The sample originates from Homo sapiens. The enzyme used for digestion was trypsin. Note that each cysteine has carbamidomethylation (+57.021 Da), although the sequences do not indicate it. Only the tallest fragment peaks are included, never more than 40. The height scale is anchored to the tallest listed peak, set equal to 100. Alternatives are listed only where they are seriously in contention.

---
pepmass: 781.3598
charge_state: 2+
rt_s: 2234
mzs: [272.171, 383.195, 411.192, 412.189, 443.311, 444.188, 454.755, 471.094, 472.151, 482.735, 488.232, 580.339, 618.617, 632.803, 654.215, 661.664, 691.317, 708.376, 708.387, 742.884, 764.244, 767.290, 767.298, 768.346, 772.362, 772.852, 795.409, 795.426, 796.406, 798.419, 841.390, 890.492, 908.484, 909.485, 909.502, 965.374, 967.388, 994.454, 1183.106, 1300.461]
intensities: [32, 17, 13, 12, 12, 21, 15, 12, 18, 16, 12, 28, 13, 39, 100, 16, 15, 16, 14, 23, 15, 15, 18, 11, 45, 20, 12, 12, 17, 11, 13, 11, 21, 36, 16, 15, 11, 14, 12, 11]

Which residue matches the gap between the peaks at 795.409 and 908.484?
They sit 113.075 apart, and that matches leucine or isoleucine (L/I) (residue mass 113.084).

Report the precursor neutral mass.
(m/z − 1.00728) × 2 = 1560.705 Da.

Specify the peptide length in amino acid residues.
Residues: 13.

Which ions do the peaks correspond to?
272.171 [y2], 708.376 [y6], 795.409 [y7], 908.484 [y8], 632.803 [y10²⁺], 654.215 [b5], 767.298 [b6]

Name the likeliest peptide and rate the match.
[Gln->pyro-Glu]-QADLY[Phospho]ISEGLHPR - 0.99